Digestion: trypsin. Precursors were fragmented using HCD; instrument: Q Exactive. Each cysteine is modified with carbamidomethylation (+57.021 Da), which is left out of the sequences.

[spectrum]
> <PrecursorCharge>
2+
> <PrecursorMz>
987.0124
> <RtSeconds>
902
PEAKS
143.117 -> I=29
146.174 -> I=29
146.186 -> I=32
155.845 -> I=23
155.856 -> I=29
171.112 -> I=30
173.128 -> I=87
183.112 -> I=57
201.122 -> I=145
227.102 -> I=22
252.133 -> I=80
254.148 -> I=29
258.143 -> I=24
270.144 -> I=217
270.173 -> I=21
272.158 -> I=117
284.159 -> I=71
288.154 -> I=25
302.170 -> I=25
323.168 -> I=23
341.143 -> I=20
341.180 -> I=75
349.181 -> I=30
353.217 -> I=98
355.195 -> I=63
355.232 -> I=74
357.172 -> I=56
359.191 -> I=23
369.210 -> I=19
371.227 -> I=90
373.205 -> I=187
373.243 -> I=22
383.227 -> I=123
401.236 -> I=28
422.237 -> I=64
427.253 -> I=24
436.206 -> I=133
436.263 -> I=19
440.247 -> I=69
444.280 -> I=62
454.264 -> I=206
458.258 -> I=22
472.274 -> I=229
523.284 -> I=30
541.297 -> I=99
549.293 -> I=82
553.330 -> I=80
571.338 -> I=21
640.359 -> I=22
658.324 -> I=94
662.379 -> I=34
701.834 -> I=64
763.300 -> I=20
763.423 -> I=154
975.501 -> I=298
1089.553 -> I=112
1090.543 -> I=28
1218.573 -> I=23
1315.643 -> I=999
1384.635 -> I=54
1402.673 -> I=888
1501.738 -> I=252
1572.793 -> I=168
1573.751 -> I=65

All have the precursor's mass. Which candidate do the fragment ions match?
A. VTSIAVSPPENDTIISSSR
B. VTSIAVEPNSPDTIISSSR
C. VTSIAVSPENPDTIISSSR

C, sequence VTSIAVSPENPDTIISSSR.

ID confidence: almost certain, 99%
Interpreted peaks: 349.181 is y3; 436.206 is y4; 549.293 is y5; 662.379 is y6; 763.423 is y7; 975.501 is y9; 1089.553 is y10; 1218.573 is y11; 1315.643 is y12; 658.324 is y12++; 1402.673 is y13; 701.834 is y13++; 1501.738 is y14; 1572.793 is y15; 201.122 is b2; 288.154 is b3; 401.236 is b4; 472.274 is b5; 571.338 is b6; 183.112 is b2-H2O; 270.144 is b3-H2O; 383.227 is b4-H2O; 454.264 is b5-H2O; 553.330 is b6-H2O; 640.359 is b7-H2O; 173.128 is a2; 373.243 is a4; 444.280 is a5; 143.117 is int. AV-CO; 171.112 is int. AV; 227.102 is int. PE; 254.148 is int. SIA-H2O; 258.143 is int. AVS; 272.158 is int. SIA; 284.159 is int. VSP; 302.170 is int. TSI; 341.143 is int. PEN; 355.195 is int. AVSP; 371.227 is int. SIAV; 373.205 is int. TSIA